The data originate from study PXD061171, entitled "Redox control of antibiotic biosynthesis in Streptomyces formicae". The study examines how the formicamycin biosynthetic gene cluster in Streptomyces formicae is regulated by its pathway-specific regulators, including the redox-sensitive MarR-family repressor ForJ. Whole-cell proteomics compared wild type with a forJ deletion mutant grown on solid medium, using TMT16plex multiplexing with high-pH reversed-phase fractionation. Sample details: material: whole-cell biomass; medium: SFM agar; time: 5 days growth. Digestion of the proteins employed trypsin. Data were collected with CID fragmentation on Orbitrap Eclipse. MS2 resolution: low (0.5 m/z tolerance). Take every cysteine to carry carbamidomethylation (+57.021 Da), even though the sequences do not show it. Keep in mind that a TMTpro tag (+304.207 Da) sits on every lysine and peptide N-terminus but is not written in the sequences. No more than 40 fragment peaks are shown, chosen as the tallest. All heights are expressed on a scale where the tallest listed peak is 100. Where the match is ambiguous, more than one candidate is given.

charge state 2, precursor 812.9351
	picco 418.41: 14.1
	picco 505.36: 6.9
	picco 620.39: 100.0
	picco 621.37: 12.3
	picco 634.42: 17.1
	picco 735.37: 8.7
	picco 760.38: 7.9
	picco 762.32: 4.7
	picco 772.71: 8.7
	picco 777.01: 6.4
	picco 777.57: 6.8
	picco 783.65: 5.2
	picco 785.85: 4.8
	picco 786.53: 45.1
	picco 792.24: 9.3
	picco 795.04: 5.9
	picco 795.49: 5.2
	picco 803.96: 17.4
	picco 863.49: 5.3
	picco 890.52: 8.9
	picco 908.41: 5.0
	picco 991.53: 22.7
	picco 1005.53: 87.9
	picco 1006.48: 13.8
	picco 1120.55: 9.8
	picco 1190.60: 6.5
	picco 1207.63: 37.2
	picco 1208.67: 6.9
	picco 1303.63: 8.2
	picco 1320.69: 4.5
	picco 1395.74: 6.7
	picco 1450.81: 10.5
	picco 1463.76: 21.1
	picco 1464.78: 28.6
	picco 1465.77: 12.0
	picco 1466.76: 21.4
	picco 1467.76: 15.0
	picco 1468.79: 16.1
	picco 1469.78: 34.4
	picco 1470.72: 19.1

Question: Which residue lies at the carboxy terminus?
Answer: R (arginine).

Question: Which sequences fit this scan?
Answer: LSEGAQDGGALFR - 0.99

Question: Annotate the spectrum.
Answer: y6 (620.39); y7 (735.37); y8 (863.49); y10 (991.53); y11 (1120.55); y12 (1207.63); b1 (418.41); b2 (505.36); b3 (634.42); b5 (762.32); b6 (890.52); b7 (1005.53); b11 (1303.63); b12 (1450.81); prec-H2O²⁺ (803.96); y6 isotope (621.37); b7 isotope (1006.48); y12 isotope (1208.67)

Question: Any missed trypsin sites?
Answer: None were missed.

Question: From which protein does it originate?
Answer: Htaa domain-containing protein (KY5_2269c, A0A291Q726), residues 272 to 284.

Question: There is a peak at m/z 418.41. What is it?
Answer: Ion b1 is the peak at m/z 418.41: the first residue (L), charge 1+.